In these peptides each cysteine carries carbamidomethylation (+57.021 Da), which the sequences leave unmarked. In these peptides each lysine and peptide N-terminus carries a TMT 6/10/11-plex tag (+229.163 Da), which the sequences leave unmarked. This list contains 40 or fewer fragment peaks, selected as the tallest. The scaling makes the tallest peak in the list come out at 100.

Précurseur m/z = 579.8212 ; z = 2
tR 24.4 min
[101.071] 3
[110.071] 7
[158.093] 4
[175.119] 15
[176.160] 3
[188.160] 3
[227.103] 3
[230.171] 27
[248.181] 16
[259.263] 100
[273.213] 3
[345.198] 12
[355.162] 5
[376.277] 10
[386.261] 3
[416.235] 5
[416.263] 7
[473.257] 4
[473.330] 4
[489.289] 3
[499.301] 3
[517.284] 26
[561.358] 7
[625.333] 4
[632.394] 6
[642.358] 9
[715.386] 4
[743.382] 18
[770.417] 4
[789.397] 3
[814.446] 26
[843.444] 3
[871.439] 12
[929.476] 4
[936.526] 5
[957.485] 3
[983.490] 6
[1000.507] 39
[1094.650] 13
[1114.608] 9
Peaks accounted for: 175.119 y1 | 416.263 y3 | 642.358 y5 | 814.446 y7 | 345.198 b1 | 416.235 b2 | 517.284 b3 | 743.382 b5 | 871.439 b6 | 158.093 y1-NH3 | 625.333 y5-NH3 | 489.289 a3 | 715.386 a5 | 843.444 a6 | 355.162 int PEQ | 101.071 immonium Q | 230.171 whole tag
Best match: DATPEQLR, probability 0.99
Elemental formula: C46[13C]4H84N13[15N]O17
Precursor mass error: +3.0 ppm
Explained intensity: 42%
Bond coverage: 6 of 7
Protein match: Protein CotJC (cotJC, Q45538)
Location: 81-88
Organism: Bacillus subtilis
Measured neutral mass: 1157.628 Da
Order taken from the database: P4-E5

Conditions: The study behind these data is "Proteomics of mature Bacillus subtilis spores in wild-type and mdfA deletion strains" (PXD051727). Sample origin: Bacillus subtilis PY79. Conditions of this sample: strain: PY79; material: mature spores; extract: high pH reversed-phase peptide fraction; fraction: 4. The digestion used trypsin. Source instrument: Orbitrap Fusion.